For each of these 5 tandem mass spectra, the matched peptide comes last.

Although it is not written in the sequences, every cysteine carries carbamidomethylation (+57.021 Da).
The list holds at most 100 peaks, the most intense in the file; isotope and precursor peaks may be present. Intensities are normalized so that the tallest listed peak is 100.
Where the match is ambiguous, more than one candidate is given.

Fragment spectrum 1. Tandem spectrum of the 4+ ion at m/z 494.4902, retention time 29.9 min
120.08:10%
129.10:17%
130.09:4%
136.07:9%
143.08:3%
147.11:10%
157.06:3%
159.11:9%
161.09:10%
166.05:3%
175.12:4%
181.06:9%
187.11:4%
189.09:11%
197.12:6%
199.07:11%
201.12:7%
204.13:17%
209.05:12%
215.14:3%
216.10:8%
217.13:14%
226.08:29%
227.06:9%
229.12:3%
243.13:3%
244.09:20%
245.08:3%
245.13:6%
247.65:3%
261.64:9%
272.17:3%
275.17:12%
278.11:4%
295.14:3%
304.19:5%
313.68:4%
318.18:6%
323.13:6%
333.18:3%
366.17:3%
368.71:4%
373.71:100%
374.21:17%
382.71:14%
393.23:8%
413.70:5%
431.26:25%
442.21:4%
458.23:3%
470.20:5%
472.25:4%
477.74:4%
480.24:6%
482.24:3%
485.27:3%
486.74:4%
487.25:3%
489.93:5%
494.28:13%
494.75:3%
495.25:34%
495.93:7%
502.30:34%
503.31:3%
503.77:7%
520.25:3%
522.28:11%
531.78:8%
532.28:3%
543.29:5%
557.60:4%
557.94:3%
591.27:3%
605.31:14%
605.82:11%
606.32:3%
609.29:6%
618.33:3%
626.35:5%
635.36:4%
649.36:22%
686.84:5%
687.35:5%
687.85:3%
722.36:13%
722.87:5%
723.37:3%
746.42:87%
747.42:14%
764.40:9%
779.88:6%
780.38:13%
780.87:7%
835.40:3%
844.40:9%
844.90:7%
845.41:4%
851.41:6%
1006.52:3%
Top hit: TSVEDAYFAHLDHTGRR
Assignment confidence: almost certain
Other candidates: none
Explained intensity: 18%
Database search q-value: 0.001
Protein's organism: Caenorhabditis elegans
Residues the ladder does not order: T1-S2, A9-D12, H13-T14, G15-R16
Peak identities: 605.31 is y10 2+ | 722.36 is y12 2+ | 189.09 is b2 | 605.82 is y10 2+ 13C | 120.08 is immonium F | 161.09 is a2 | 844.40 is y14 2+ | 136.07 is immonium Y | 531.78 is y9 2+ | 844.90 is y14 2+ 13C | 779.88 is y13 2+ | 686.84 is y11 2+ | 626.35 is y5 | 722.87 is y12 2+ 13C | 687.35 is y11 2+ 13C | 472.25 is y4-NH3 | 313.68 is y5 2+ | 175.12 is y1 | 130.09 is y3 3+ | 532.28 is y9 2+ 13C | 606.32 is y10 2+ 13C2 | 723.37 is y12 2+ 13C2 | 835.40 is y14-H2O 2+ | 487.25 is y8-H2O 2+ | 520.25 is y13 3+ | 687.85 is y11 2+ 13C2 | 458.23 is y11 3+

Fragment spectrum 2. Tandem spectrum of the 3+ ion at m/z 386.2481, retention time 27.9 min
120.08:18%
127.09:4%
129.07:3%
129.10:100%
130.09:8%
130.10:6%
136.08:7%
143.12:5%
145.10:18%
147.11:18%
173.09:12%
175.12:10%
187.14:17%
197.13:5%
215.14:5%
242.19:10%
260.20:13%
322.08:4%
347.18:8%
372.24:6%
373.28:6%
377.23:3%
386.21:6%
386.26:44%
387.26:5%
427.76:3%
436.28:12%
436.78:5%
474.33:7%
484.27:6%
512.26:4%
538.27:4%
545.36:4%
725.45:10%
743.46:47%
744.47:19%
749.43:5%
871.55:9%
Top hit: ATIKPTATLLK
Assignment confidence: almost certain
Other candidates: none
Explained intensity: 71%
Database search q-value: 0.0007
Protein's organism: Caenorhabditis elegans
Residues the ladder does not order: A1-T2, P5-T6
Peak identities: 129.10 is y1-H2O | 743.46 is y7 | 744.47 is y7 13C | 145.10 is a2 | 147.11 is y1 | 187.14 is y3 2+ | 260.20 is y2 | 436.28 is y8 2+ | 173.09 is b2 | 725.45 is y7-H2O | 242.19 is y2-H2O | 871.55 is y8 | 130.09 is y1-NH3 | 474.33 is y4 | 372.24 is y7 2+ | 373.28 is y3 | 130.10 is y1-H2O 13C | 436.78 is y8 2+ 13C | 215.14 is TI internal | 197.13 is TI-H2O internal | 545.36 is y5 | 427.76 is y8-NH3 2+

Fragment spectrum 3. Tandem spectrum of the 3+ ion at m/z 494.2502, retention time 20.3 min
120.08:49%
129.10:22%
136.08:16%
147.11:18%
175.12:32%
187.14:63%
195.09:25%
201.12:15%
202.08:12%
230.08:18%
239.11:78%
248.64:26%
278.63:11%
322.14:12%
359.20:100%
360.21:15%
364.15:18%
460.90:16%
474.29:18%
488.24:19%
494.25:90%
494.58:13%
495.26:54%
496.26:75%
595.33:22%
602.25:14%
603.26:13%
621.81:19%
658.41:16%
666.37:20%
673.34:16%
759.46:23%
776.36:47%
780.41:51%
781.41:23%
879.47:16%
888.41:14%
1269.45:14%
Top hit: THTDFVNAVHPSR
Assignment confidence: almost certain
Other candidates: none
Explained intensity: 59%
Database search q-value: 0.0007
Protein's organism: Caenorhabditis elegans
Residues the ladder does not order: T1-H2, T3-F5, P11-S12
Peak identities: 359.20 is y3 | 494.25 is prec 3+ | 239.11 is b2 | 496.26 is y4 | 780.41 is y7 | 120.08 is immonium F | 175.12 is y1 | 248.64 is y4 2+ | 781.41 is y7 13C | 595.33 is y5 | 666.37 is y6 | 488.24 is prec-H2O 3+ | 621.81 is y11 2+ | 879.47 is y8 | 360.21 is y3 13C | 602.25 is b5 | 494.58 is prec 3+ 13C

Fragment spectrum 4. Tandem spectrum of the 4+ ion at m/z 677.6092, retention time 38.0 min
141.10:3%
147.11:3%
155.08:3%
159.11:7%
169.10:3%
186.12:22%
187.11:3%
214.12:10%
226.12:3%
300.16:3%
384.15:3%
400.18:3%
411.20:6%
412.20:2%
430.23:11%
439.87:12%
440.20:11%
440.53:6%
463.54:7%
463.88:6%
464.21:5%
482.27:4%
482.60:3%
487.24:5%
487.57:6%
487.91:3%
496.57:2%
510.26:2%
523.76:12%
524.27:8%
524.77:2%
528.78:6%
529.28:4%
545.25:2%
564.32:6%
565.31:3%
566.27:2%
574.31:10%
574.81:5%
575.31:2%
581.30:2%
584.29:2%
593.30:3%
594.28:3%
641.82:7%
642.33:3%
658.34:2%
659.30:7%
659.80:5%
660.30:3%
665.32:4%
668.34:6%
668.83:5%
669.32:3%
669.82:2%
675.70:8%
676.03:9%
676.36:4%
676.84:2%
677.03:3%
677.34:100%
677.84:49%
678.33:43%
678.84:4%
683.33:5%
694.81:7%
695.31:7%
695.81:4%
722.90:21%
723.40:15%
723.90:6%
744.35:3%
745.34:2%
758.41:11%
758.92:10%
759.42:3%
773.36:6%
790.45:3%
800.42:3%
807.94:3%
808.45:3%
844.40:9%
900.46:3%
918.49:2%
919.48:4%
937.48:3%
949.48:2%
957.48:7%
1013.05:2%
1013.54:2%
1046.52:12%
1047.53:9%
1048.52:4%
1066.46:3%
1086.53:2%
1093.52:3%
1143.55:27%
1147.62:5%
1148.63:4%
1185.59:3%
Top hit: EQSGPIAPGAGQVAPSLPIHEGDVKPR
Assignment confidence: almost certain
Other candidates: none
Explained intensity: 22%
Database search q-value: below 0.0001
Protein's organism: Caenorhabditis elegans
Residues the ladder does not order: E1-A7, P8-Q12, P15-L17, P18-I19, E21-R27
Peak identities: 722.90 is y13 2+ | 723.40 is y13 2+ 13C | 758.41 is y14 2+ | 758.92 is y14 2+ 13C | 574.31 is y10 2+ | 676.03 is y20 3+ 13C | 675.70 is y20 3+ | 723.90 is y13 2+ 13C2 | 411.20 is PGAGQ internal | 683.33 is b7 | 574.81 is y10 2+ 13C | 1147.62 is y10 | 482.27 is y13 3+ | 665.32 is b7-H2O | 676.36 is y20 3+ 13C2 | 759.42 is y14 2+ 13C2 | 384.15 is b4-H2O | 808.45 is y15 2+ 13C | 807.94 is y15 2+ | 565.31 is y10-H2O 2+ | 800.42 is y7 | 226.12 is APG internal | 1093.52 is b12 | 937.48 is y8 | 575.31 is y10 2+ 13C2 | 510.26 is PGAGQV internal | 1013.05 is y20 2+

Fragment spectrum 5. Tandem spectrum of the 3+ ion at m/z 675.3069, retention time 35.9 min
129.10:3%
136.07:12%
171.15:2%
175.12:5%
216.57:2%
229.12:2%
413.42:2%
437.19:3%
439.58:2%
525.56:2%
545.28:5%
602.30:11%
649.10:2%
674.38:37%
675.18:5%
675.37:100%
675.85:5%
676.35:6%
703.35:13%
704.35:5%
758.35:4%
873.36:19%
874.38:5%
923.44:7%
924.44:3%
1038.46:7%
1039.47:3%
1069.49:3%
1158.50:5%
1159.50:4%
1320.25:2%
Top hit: VRNDDSADIDGYTGPWSR
Assignment confidence: almost certain
Other candidates: none
Explained intensity: 38%
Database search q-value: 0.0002
Protein's organism: Caenorhabditis elegans
Residues the ladder does not order: V1-A7, P15-S17
Peak identities: 873.36 is b8 | 703.35 is y6 | 136.07 is immonium Y | 602.30 is y5 | 1038.46 is y9 | 923.44 is y8 | 1158.50 is b11 | 175.12 is y1 | 545.28 is y4 | 704.35 is y6 13C | 1159.50 is b11 13C | 758.35 is b7 | 1039.47 is y9 13C | 437.19 is b8 2+ | 924.44 is y8 13C | 229.12 is DI internal

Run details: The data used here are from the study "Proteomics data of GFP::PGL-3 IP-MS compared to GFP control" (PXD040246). The material is from Caenorhabditis elegans. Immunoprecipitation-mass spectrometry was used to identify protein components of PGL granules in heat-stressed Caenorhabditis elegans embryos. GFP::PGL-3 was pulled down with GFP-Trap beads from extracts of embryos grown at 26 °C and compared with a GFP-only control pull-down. Digestion protease: trypsin. The measurements used Orbitrap Exploris 480 as the mass spectrometer and HCD for fragmentation.